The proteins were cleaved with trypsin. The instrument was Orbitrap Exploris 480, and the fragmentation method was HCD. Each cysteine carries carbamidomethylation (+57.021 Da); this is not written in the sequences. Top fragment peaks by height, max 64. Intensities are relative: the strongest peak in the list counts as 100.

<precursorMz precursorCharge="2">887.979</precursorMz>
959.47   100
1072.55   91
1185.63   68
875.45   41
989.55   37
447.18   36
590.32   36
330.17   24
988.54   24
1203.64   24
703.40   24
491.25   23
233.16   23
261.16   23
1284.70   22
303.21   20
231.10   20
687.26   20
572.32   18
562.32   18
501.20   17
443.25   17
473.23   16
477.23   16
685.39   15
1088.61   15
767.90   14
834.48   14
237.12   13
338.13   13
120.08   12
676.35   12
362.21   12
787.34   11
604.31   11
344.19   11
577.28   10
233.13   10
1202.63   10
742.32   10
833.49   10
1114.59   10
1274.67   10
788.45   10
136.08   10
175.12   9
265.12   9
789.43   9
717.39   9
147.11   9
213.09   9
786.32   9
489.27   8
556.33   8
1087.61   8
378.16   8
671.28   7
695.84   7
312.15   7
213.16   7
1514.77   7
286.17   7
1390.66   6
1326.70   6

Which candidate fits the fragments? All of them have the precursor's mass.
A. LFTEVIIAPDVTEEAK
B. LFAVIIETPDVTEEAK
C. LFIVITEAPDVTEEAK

Pick A, LFTEVIIAPDVTEEAK. b and y ions with a match: 12 for A, 5 for B and 6 for C.

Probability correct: 0.99
Fragment matches: 147.11 (y1), 577.28 (y5), 676.35 (y6), 959.47 (y9), 1072.55 (y10), 1185.63 (y11), 1284.70 (y12), 261.16 (b2), 362.21 (b3), 491.25 (b4), 590.32 (b5), 703.40 (b6), 330.17 (y3-NH3), 344.19 (b3-H2O), 685.39 (b6-H2O), 233.16 (a2), 562.32 (a5), 213.09 (internal PD), 213.16 (internal VI), 231.10 (internal TE), 312.15 (internal PDV), 378.16 (internal FTE), 443.25 (internal TEVI), 477.23 (internal FTEV), 671.28 (internal PDVTEE), 120.08 (Imm-F)